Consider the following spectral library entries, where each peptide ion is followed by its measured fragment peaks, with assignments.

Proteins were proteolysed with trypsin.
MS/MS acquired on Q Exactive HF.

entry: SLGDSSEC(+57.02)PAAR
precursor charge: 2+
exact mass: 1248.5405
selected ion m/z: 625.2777
# mz	relative abundance	ion
121.396	12
152.056	14
173.128	100	a2
175.119	15	y1
180.165	11
216.633	16
216.654	20
258.147	12	b3
302.790	11
414.247	22	y4
574.281	16	y5
877.378	19	y8
1049.421	33	y10
How sure: 99%